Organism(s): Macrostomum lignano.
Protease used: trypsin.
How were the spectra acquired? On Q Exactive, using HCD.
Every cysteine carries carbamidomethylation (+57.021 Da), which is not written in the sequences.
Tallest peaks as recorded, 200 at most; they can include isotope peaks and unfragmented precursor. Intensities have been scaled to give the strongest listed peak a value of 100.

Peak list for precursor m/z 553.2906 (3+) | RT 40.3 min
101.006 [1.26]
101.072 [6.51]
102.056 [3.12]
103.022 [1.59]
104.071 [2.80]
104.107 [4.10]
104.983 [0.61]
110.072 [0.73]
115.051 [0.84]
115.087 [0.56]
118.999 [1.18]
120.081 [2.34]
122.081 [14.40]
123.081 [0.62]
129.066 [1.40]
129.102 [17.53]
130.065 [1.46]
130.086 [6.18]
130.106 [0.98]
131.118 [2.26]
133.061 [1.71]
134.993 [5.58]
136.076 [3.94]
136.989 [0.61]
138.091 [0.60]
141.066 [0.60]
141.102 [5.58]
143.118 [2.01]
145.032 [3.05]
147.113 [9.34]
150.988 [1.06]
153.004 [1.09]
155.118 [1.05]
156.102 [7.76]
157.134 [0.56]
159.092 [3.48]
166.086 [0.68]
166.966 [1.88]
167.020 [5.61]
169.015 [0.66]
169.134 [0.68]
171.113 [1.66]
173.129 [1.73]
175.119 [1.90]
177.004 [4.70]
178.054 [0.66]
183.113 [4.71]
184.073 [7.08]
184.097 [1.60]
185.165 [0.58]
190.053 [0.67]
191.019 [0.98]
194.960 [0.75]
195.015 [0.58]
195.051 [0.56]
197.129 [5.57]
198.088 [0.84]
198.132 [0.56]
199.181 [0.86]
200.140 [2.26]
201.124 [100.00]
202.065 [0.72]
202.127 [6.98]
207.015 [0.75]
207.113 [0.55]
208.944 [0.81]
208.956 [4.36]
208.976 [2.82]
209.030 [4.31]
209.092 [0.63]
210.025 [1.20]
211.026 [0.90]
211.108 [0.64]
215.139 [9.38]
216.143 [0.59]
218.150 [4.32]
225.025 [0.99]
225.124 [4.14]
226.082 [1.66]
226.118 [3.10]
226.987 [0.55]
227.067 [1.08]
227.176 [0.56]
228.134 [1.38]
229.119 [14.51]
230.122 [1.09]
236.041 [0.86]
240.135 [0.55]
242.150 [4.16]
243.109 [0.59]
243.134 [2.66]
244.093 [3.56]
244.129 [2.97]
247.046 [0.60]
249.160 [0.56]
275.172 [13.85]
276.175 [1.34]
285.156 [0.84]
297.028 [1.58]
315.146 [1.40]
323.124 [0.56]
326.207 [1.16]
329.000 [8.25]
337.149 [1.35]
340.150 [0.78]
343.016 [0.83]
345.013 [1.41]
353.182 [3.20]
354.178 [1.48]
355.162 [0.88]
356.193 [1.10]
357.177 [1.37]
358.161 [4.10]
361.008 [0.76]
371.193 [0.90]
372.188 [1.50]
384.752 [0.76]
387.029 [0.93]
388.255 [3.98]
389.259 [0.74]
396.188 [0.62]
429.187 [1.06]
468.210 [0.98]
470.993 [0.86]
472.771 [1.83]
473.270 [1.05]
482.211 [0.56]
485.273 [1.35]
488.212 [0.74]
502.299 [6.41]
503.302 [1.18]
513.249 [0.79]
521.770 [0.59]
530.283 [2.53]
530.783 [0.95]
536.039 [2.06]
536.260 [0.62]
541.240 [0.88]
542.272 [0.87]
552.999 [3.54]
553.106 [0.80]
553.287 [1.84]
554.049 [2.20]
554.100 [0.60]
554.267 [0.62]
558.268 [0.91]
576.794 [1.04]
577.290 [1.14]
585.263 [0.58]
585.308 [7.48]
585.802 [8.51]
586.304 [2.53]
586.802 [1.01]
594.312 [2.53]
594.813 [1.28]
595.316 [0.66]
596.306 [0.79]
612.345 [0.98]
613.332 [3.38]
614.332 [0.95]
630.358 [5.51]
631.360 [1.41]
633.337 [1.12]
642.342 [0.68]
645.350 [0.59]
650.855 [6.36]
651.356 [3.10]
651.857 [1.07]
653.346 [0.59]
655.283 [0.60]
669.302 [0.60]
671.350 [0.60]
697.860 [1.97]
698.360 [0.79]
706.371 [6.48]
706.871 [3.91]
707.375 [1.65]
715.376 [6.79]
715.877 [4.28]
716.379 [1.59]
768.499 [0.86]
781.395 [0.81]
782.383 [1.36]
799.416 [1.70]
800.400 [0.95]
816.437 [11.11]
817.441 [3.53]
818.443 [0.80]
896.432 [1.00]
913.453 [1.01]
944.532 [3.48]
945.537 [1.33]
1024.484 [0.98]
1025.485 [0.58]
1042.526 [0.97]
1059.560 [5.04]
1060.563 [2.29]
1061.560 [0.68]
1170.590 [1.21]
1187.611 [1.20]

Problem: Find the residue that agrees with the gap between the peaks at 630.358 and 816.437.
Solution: The distance between the peaks is 186.079, which fits the residue mass of tryptophan (W), 186.079.

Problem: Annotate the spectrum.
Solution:
- y1 +K, 147.113
- y2 +A, 218.150
- y3 +G, 275.172
- y3(2+), 138.091
- y4 +I, 388.255
- y5 +N, 502.299
- y6 +Q, 630.358
- y7 +W, 816.437
- y8 +K, 944.532
- y8(2+), 472.771
- y9 +D, 1059.560
- y9(2+), 530.283
- y10 +Q, 1187.611
- y10(2+), 594.312
- y11(2+) +L, 650.855
- y12(2+) +E, 715.376
- b2 +DI, 229.119
- b3 +E, 358.161
- y1-18, 129.102
- y1-17, 130.086
- y2-18, 200.140
- y5-17, 485.273
- y6-17, 613.332
- y7-17, 799.416
- y9-17, 1042.526
- y9-17(2+), 521.770
- y10-17, 1170.590
- y10-18(2+), 585.308
- y10-17(2+), 585.802
- y11-17(2+), 642.342
- y12-18(2+), 706.371
- b2-18, 211.108
- b3-18, 340.150
- a2, 201.124
- p(3+), 553.287
- internal GA, 129.066
- internal IG-28, 143.118
- internal IG, 171.113
- internal IE-28, 215.139
- internal IE-18, 225.124
- internal NI, 228.134
- internal LQ, 242.150
- internal QN, 243.109
- internal IE, 243.134
- internal QD, 244.093
- internal DK, 244.129
- internal NIG, 285.156
- internal WQ, 315.146
- internal ELQ-18, 353.182
- internal QNI, 356.193
- internal LQD, 357.177
- internal ELQ, 371.193
- internal QDK, 372.188
- internal WQN, 429.187
- internal WQNI, 542.272
- internal QDKW, 558.268
- Q immonium, 101.072
- E immonium, 102.056
- W immonium, 159.092
- y1-18 M+1, 130.106
- a2 M+1, 202.127
- internal IE-28 M+1, 216.143
- b2 M+1, 230.122
- y3 M+1, 276.175
- y4 M+1, 389.259
- y8(2+) M+1, 473.270
- y5 M+1, 503.302
- y9(2+) M+1, 530.783
- y10-17(2+) M+1, 586.304
- y10-17(2+) M+2, 586.802
- y10(2+) M+1, 594.813
- y10(2+) M+2, 595.316
- y6-17 M+1, 614.332
- y6 M+1, 631.360
- y11(2+) M+1, 651.356
- y11(2+) M+2, 651.857
- y12-18(2+) M+1, 706.871
- y12-18(2+) M+2, 707.375
- y12(2+) M+1, 715.877
- y12(2+) M+2, 716.379
- y7 M+1, 817.441
- y7 M+2, 818.443
- y8 M+1, 945.537
- y9 M+1, 1060.563
- y9 M+2, 1061.560

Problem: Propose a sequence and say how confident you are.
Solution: DIELQDKWQNIGAK
Match confidence: confident

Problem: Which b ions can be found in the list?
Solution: b2 and b3.

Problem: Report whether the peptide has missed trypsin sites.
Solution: The missed-cleavage count is 1, with no cut after K7.

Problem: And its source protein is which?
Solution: Heat shock protein 60 (A0A1I8JF38), residues 86 to 99; the same sequence is also encoded elsewhere (other genes: 3).